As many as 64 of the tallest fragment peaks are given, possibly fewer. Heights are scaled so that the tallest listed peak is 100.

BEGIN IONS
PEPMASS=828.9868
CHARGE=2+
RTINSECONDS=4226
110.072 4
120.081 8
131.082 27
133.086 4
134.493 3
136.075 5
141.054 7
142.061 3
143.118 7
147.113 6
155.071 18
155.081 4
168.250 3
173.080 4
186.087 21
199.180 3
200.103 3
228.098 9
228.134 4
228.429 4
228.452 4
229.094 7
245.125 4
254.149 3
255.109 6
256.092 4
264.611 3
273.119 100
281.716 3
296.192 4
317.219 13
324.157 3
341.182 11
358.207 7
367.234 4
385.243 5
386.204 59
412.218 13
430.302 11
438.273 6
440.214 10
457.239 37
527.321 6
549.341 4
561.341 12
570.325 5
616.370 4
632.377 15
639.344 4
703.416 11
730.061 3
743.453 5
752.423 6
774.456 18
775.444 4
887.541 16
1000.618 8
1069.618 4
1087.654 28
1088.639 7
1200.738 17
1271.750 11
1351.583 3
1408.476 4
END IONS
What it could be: {"[Carbamidomethyl]-TNLALSLLAAAMLGLK": "likely"}
Labelled peaks:
a1	131.082
y1	147.113
int NL	228.134
a2	245.125
b2-H2O	255.109
b2-NH3	256.092
b2	273.119
y3	317.219
a3	358.207
int LALS	385.243
b3	386.204
y4	430.302
b4-NH3	440.214
b4	457.239
y5	561.341
b5	570.325
y6	632.377
b6-H2O	639.344
y7	703.416
b7-H2O	752.423
y8	774.456
y9	887.541
y10	1000.618
y11	1087.654
y12	1200.738

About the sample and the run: The sample was taken from Methylomonas sp. The sample: strain: DH-1; material: cells; medium: nitrate mineral salts medium with 20% methane. Protein digestion was performed with trypsin. These are HCD spectra acquired on Q Exactive Plus.